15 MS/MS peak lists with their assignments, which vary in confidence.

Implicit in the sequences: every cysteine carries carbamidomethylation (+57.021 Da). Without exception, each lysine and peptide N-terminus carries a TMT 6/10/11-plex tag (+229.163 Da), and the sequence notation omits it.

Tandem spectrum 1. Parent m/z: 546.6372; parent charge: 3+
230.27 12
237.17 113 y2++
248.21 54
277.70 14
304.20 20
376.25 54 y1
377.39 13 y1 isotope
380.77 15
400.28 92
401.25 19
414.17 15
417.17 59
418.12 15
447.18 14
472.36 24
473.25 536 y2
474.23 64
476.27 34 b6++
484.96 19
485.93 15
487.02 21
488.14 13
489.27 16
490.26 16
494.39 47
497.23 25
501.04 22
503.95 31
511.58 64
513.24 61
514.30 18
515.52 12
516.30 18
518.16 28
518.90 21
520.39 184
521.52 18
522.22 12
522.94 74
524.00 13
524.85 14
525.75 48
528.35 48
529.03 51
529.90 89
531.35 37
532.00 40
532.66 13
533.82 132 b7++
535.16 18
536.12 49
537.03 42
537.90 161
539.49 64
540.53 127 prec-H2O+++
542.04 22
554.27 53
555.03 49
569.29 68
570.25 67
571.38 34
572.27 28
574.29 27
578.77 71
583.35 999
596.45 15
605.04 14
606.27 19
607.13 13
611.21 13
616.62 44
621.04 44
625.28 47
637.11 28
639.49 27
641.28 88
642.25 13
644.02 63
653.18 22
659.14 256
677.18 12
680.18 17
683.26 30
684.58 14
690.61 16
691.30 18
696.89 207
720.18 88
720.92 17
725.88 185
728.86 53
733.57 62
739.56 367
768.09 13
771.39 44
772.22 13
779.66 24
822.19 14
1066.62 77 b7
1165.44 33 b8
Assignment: LMYGQEDVPK
Posterior probability: 99%
Also possible: none found
Molecular formula: C68[13C]8H122N14[15N]2O21S
Monoisotopic mass: 1636.8900 Da
Share of listed intensity explained: 18%

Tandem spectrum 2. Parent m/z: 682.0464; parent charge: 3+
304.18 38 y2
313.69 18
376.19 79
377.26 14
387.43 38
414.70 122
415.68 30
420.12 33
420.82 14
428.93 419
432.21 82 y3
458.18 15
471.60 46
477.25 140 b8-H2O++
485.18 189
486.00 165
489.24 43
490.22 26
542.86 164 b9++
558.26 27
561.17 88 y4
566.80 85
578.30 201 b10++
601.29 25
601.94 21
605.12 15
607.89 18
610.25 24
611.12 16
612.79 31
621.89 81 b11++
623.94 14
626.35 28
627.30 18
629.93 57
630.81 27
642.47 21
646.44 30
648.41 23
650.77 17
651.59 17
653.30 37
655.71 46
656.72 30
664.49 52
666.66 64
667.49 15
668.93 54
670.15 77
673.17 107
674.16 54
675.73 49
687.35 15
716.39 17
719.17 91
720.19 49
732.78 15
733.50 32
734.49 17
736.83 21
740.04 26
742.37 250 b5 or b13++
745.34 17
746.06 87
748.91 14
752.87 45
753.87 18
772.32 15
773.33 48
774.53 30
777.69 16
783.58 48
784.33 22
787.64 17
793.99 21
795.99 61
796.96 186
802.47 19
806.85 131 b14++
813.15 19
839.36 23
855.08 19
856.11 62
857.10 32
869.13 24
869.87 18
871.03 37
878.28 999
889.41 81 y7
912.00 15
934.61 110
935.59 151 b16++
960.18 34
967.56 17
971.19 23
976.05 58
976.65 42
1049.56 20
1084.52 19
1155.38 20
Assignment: ASLLQASALASQLEQER
Posterior probability: 99%
Also possible: none found
Molecular formula: C84[13C]4H151N24[15N]O30
Monoisotopic mass: 2043.1163 Da
Share of listed intensity explained: 22%

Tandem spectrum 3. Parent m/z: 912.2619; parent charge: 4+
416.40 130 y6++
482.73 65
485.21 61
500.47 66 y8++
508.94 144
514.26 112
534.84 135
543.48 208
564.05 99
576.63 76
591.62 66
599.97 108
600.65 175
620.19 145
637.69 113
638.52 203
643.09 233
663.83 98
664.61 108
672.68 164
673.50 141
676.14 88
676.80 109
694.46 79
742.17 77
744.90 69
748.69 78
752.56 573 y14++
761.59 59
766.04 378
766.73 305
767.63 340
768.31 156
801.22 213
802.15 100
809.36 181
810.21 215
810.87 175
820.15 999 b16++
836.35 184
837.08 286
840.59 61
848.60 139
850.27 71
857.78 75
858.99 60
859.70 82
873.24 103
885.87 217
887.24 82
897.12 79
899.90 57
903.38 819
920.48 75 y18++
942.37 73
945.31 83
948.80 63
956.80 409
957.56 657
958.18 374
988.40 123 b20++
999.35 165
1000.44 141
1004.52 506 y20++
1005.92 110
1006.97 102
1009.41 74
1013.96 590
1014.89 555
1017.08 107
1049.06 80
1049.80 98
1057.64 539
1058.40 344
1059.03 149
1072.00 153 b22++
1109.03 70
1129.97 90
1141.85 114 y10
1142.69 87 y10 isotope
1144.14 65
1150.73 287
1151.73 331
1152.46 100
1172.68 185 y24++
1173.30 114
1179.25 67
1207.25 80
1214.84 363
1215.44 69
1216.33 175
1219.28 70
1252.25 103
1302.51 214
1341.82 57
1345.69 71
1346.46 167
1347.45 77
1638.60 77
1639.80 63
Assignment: EAASGVTVTVTGPPAAPAPAPAPPAPAAPAPGTLSK
Posterior probability: 90%
Also possible: none found
Molecular formula: C159[13C]8H271N39[15N]2O49
Monoisotopic mass: 3645.0183 Da
Share of listed intensity explained: 17%

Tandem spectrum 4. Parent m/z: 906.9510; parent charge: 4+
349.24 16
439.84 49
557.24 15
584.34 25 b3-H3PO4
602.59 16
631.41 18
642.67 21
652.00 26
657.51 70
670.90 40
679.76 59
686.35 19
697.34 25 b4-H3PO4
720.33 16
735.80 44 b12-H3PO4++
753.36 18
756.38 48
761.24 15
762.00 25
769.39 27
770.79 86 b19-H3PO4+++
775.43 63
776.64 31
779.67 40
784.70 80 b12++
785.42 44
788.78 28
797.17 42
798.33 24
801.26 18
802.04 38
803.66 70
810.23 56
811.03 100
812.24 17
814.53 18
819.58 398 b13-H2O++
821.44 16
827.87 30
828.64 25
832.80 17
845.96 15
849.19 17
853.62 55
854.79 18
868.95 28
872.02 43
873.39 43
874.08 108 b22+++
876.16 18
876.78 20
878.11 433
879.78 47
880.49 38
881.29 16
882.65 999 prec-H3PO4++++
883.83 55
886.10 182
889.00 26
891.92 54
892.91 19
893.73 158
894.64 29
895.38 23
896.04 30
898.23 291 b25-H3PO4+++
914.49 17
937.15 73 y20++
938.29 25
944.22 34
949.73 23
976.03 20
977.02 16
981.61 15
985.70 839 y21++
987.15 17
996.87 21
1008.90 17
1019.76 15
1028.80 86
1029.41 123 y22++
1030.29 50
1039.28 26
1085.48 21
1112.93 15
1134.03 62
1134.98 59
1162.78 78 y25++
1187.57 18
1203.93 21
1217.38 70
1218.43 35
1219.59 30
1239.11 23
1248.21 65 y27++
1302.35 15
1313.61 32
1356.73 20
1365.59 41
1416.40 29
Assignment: RES[+79.9663]LTSFGNGPLSPGGPSKPGGGGGGPGSSSTSR
Posterior probability: 70%
Also possible: RESLTS[+79.9663]FGNGPLSPGGPSKPGGGGGGPGSSSTSR [15%]; RESLT[+79.9663]SFGNGPLSPGGPSKPGGGGGGPGSSSTSR [10%]

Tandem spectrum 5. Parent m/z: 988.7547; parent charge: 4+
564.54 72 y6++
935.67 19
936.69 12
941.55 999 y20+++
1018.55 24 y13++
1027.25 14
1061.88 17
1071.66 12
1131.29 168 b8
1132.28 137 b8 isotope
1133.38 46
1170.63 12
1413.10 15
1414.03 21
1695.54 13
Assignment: QDNESNVDPRDDVFGYPQQFEDKPPLSK
Posterior probability: 60%
Also possible: none found

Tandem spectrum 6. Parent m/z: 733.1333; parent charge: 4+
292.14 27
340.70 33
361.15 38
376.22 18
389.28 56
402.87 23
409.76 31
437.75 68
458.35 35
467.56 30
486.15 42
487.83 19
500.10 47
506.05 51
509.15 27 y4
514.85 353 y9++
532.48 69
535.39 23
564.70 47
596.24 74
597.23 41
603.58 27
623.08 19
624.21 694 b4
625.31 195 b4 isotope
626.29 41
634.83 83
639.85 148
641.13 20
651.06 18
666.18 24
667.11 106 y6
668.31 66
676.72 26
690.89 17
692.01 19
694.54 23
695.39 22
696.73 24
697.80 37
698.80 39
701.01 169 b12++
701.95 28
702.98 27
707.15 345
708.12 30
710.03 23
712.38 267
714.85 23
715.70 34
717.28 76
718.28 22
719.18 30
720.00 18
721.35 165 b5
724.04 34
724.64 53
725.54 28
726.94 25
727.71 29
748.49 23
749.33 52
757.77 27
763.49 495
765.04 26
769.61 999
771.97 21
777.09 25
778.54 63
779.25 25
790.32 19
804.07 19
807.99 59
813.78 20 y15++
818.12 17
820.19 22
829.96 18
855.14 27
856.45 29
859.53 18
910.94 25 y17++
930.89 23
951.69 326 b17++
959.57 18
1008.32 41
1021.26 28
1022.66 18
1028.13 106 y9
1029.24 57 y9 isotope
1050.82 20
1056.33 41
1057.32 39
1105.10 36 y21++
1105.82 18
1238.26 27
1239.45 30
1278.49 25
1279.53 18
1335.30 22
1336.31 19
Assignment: EPPAPPPPPPPPPPPPLPTYASCSSR
Posterior probability: 99%
Also possible: none found
Molecular formula: C133[13C]4H206N31[15N]O37S
Monoisotopic mass: 2928.5047 Da
Share of listed intensity explained: 32%

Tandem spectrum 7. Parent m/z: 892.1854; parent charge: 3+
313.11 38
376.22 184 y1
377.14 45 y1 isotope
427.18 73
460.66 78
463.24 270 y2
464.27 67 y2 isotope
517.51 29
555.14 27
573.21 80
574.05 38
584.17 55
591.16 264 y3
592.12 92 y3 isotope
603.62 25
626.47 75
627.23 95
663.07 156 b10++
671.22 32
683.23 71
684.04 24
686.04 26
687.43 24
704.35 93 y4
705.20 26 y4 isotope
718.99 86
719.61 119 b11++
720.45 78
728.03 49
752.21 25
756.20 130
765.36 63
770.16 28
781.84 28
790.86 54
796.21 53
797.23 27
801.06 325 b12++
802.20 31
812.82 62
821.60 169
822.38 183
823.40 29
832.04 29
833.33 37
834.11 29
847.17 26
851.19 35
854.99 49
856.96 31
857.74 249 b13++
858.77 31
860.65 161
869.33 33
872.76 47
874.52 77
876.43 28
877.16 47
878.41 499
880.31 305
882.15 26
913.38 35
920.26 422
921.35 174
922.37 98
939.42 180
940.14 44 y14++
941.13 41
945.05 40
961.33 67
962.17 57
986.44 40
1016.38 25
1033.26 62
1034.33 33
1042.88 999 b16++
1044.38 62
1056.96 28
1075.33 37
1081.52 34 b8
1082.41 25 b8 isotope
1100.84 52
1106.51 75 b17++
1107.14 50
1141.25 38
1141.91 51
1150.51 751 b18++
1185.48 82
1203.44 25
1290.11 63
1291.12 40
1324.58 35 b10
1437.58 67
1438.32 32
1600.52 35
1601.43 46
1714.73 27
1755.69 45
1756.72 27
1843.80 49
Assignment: QLLVLGEVNELYLEQLQSK
Posterior probability: 99%
Also possible: none found
Molecular formula: C116[13C]8H206N26[15N]2O36
Monoisotopic mass: 2673.5359 Da
Share of listed intensity explained: 41%

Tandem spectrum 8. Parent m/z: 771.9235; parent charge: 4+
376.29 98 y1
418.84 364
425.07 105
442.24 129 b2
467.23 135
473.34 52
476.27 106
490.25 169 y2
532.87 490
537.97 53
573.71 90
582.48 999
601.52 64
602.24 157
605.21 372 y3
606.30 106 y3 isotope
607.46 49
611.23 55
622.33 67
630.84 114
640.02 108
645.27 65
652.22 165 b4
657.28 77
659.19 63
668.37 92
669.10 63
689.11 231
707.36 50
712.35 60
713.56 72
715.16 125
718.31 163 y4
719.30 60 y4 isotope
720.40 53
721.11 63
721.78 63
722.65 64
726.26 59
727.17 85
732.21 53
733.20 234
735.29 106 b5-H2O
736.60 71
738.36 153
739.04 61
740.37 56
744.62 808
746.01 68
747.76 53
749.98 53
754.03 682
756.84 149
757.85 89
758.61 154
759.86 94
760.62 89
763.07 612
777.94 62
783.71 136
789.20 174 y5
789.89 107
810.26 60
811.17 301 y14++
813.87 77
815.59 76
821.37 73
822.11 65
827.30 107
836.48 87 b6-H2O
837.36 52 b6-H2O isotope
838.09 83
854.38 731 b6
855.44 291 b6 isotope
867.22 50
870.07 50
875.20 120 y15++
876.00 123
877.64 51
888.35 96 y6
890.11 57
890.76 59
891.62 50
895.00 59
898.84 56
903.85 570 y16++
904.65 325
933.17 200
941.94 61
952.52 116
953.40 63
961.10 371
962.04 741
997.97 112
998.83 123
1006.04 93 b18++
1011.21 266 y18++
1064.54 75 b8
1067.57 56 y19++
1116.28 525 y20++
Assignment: VLPLTTPLVDGEDESSGASVVAIDNK
Posterior probability: 99%
Also possible: none found
Molecular formula: C129[13C]8H228N30[15N]2O47
Monoisotopic mass: 3083.6644 Da
Share of listed intensity explained: 30%

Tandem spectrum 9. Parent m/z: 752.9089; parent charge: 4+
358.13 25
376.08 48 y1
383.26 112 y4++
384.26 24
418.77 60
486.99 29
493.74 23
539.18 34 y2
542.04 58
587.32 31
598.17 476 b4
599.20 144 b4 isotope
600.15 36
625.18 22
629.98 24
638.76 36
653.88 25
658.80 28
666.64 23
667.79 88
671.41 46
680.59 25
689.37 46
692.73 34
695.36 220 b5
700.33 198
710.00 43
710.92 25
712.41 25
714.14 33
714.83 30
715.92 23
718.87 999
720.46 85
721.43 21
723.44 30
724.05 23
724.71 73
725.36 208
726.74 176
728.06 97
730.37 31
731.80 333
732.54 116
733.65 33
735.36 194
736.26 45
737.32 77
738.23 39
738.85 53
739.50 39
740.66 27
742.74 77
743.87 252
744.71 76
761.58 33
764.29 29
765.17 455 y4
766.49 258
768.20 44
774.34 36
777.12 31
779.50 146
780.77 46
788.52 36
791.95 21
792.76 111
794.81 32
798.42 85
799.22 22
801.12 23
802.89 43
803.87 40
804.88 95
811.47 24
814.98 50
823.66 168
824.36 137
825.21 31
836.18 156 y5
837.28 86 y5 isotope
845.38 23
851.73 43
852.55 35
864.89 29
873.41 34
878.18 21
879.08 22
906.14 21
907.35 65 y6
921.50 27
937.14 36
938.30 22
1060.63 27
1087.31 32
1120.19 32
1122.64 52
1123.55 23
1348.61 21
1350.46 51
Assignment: ASPLPPPPPPPGAEPAGPGSTAAPEYK
Posterior probability: 99%
Also possible: none found
Molecular formula: C133[13C]8H216N30[15N]2O40
Monoisotopic mass: 3007.6061 Da
Share of listed intensity explained: 22%

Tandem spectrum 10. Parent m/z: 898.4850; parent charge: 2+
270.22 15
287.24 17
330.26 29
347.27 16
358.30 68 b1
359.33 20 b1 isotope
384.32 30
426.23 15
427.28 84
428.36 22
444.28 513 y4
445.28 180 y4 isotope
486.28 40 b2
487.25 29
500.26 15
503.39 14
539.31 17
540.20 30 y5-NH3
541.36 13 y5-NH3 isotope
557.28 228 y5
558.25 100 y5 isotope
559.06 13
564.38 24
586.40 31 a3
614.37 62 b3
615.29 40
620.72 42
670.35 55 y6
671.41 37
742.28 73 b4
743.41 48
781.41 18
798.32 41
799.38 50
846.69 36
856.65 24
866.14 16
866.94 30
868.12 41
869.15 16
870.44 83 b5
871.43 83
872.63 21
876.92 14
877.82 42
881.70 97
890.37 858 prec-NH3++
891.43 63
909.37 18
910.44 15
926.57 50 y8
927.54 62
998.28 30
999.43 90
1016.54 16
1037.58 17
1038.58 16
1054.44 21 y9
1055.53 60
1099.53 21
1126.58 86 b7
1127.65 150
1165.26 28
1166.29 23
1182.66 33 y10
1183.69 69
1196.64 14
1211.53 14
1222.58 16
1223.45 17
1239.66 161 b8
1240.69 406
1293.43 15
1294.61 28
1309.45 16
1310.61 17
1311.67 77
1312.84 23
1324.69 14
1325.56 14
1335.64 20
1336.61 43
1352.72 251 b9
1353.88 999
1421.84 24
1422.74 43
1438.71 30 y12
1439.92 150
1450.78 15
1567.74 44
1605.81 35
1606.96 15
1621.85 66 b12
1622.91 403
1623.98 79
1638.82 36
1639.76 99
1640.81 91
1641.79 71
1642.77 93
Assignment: QQQQQQQILPGDR
Posterior probability: 99%
Also possible: none found
Molecular formula: C72[13C]4H127N24[15N]O25
Monoisotopic mass: 1794.9539 Da
Share of listed intensity explained: 40%

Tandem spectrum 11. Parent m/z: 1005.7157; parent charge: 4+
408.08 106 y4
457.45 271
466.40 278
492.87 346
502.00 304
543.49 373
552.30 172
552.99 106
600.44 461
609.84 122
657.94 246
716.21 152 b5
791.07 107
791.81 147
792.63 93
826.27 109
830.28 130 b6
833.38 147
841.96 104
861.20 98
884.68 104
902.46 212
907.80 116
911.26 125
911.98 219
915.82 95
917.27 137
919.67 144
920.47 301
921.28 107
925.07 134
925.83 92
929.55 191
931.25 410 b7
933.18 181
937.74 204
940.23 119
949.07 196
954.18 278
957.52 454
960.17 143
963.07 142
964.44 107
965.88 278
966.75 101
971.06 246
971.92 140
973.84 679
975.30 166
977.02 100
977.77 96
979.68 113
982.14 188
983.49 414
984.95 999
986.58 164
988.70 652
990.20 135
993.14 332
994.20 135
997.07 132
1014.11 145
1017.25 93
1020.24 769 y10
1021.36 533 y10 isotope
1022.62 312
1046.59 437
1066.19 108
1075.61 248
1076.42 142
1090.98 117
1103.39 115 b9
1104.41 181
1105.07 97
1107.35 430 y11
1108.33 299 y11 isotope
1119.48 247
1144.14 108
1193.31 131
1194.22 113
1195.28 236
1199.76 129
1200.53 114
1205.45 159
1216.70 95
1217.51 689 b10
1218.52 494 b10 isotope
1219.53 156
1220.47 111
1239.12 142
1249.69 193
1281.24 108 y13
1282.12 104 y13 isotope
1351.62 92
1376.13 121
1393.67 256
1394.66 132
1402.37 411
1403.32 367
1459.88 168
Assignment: SLTGQNTATNPPGLTGVGFSSSSSSSSSSSPSNENATSNS
Posterior probability: 90%
Also possible: none found
Molecular formula: C158[13C]4H260N47[15N]O71
Monoisotopic mass: 4018.8315 Da
Share of listed intensity explained: 20%

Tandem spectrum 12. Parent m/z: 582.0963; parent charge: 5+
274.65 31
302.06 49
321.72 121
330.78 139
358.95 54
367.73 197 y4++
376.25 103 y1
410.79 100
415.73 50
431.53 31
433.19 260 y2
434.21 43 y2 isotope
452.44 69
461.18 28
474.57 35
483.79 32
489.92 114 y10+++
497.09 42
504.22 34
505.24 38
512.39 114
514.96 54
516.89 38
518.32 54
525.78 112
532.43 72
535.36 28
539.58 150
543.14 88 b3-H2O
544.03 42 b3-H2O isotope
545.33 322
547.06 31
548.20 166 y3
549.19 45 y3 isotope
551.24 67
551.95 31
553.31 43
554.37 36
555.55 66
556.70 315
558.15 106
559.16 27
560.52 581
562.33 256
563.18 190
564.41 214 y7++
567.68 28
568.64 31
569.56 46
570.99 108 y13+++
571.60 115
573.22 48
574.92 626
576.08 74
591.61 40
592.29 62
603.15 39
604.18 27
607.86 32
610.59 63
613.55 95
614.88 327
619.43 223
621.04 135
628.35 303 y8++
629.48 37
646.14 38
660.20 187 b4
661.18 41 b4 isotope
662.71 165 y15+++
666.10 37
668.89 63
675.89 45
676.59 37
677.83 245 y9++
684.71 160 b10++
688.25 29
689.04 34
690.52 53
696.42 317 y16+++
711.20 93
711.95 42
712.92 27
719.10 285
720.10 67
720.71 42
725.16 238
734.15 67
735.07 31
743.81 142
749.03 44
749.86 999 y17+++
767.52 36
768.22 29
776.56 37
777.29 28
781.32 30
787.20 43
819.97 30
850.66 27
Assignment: TETVCTFQDGALVQHQQWDGK
Posterior probability: 99%
Also possible: none found
Molecular formula: C121[13C]8H198N32[15N]2O40S
Monoisotopic mass: 2905.4434 Da
Share of listed intensity explained: 34%

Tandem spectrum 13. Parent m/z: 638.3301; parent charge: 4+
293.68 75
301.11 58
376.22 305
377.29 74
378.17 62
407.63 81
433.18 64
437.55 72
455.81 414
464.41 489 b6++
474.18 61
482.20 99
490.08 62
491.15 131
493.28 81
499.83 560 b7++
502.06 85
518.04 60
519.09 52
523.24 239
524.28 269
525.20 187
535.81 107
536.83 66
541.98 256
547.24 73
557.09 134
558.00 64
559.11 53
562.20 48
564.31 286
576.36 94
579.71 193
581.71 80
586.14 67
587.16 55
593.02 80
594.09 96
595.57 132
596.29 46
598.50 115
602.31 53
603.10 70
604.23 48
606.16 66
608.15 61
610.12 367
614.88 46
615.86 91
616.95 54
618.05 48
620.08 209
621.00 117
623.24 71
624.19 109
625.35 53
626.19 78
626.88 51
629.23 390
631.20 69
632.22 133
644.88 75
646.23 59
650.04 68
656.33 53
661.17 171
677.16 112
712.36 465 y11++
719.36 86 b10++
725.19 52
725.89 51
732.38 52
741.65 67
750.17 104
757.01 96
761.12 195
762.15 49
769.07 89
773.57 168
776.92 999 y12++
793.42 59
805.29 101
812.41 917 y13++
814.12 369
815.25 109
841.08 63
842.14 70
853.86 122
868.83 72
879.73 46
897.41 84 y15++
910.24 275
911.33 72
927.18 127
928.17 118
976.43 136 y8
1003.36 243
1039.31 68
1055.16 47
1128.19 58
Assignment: LIDWGLAEFYHPAQEYNVR
Posterior probability: 90%
Also possible: none found
Molecular formula: C117[13C]4H173N28[15N]O32
Monoisotopic mass: 2549.2906 Da
Share of listed intensity explained: 27%

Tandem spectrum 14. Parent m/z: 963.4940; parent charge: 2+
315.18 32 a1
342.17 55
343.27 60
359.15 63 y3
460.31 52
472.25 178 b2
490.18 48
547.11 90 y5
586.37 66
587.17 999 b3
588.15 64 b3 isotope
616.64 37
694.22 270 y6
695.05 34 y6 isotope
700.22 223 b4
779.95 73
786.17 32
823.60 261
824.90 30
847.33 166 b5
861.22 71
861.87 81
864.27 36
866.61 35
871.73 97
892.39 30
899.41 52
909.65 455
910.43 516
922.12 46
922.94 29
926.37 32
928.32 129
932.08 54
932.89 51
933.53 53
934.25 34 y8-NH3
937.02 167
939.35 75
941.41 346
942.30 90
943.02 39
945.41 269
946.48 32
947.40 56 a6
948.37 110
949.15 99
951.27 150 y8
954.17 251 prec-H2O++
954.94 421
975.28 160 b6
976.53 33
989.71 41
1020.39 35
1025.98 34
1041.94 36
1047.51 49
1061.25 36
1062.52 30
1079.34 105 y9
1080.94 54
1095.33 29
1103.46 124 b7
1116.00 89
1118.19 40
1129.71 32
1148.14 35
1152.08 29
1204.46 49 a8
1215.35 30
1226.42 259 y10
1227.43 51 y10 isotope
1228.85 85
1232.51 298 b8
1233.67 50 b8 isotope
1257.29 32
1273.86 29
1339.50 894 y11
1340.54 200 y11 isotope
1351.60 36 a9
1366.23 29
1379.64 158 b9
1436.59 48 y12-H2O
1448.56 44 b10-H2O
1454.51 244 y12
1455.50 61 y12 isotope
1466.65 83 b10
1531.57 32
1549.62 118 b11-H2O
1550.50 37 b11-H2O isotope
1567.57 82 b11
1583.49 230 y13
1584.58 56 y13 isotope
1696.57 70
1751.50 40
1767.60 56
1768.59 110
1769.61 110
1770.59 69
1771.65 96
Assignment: LEDIFQQEFSTPSR
Posterior probability: 99%
Also possible: none found
Molecular formula: C83[13C]4H133N20[15N]O28
Monoisotopic mass: 1924.9733 Da
Share of listed intensity explained: 52%

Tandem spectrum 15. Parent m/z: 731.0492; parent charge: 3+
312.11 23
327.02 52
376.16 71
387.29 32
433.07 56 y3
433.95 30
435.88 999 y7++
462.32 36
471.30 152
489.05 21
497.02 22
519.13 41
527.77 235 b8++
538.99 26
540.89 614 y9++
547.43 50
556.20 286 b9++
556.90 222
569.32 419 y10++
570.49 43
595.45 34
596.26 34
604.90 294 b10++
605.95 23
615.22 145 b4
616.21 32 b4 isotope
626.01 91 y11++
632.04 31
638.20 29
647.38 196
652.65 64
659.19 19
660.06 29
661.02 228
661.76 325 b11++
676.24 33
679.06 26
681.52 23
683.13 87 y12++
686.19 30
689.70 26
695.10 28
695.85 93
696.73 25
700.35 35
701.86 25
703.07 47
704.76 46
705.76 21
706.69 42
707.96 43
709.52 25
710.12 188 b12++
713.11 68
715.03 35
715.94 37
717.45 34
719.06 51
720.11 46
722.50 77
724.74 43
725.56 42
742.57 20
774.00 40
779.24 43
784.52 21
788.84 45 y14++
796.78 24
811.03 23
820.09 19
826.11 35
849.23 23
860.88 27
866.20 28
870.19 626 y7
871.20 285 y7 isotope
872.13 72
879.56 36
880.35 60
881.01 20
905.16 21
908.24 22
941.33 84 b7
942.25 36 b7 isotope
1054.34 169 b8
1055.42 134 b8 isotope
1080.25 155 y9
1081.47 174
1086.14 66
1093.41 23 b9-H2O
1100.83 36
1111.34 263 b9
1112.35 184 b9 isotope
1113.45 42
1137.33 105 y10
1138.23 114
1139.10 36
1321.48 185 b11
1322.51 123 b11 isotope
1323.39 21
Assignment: ASLNPNDLGPLPPGWEER
Posterior probability: 99%
Also possible: none found
Molecular formula: C95[13C]4H152N25[15N]O30
Monoisotopic mass: 2190.1272 Da
Share of listed intensity explained: 64%

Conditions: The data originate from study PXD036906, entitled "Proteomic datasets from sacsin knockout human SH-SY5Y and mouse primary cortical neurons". Biological source: Mus musculus. Enzyme used for proteolysis: trypsin. Fragmentation by CID. Fragments were measured at unit resolution, so match them within 0.5 m/z.